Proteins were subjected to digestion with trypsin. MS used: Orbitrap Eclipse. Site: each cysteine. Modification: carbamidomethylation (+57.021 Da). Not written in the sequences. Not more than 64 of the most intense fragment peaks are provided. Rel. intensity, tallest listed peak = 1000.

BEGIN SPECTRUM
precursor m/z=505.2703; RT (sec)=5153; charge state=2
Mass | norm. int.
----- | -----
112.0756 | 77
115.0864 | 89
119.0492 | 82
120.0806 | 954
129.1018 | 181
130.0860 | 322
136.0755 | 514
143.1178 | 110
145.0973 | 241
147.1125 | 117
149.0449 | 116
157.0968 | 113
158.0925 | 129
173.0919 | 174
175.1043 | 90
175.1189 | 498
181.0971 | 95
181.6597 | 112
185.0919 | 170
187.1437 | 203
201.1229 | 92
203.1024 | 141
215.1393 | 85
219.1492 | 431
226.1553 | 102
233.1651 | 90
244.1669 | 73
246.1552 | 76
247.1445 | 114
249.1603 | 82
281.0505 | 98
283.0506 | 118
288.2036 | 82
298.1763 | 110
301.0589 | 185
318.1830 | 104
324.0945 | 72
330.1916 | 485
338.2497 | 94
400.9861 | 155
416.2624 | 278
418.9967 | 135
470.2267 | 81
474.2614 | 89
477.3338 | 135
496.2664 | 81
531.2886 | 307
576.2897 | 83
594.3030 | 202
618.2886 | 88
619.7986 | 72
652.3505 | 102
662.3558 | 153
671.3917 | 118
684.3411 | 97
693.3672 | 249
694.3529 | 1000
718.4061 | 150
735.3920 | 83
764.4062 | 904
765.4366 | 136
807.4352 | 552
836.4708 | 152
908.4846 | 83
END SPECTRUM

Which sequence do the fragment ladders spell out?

The precursor is at m/z 505.2703, its charge is 2+, and its neutral mass is 1008.526 Da.

Reading from the C-terminal end, the y series starts at water plus a proton (19.018):
y1 175.1189: +156.1011 = R
y2 288.2036: +113.0847 = L/I
y3 416.2624: +128.0588 = Q
y4 531.2886: +115.0262 = D
y5 694.3529: +163.0643 = Y
y6 807.4352: +113.0823 = L/I
y7 908.4846: +101.0494 = T
Between the last y ion and the whole peptide (MH+): 101.05 = T

The matched peptide is TTIYDQLR, calculated mass 1008.524 Da. The steps do not tell L from I, so the letters chosen there are not shown by the ladders.

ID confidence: 0.99
Fragment assignments: Y immonium at 136.0755 | y1-17 at 158.0925 | y1 at 175.1189 | b2-18 at 185.0919 | b2 at 203.1024 | y2 at 288.2036 | b3-18 at 298.1763 | y3 at 416.2624 | prec-18^2+ at 496.2664 | y4 at 531.2886 | y5 at 694.3529 | y6 at 807.4352 | y7 at 908.4846
Likely also present: FVAVNAAYR, 2+, precursor 505.77. Ions: b2 at 247.1445 | b3 at 318.1830 | y5 at 594.3030 | y6 at 693.3672 | y7 at 764.4062